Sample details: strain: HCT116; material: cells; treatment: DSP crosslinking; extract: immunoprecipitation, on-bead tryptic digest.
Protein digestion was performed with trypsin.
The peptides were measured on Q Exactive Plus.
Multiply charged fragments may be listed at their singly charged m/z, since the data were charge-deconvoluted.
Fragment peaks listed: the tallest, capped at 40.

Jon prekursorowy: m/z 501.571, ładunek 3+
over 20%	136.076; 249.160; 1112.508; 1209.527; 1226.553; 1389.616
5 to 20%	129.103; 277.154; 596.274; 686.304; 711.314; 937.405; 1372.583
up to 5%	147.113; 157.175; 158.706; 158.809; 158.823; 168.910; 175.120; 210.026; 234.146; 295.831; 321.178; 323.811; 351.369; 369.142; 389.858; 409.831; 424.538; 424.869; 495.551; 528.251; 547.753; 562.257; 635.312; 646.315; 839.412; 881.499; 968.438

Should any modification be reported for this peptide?
None.

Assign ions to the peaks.
1226.553: y12 | 1389.616: y13 | 249.160: a2 | 136.076: imm(Y) | 1209.527: y12-NH3 | 1112.508: y11 | 1372.583: y13-NH3 | 129.103: y1-H2O | 277.154: b2 | 686.304: y13-H2O++ | 711.314: y7 | 234.146: y2 | 839.412: y8 | 321.178: y3 | 147.113: y1 | 547.753: y11-H2O++ | 528.251: y10++

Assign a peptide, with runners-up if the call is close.
LYNGSEKDSSTSSK - firm

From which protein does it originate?
Oxysterol-binding protein-related protein 8 (OSBPL8, Q9BZF1), residues 101 to 114.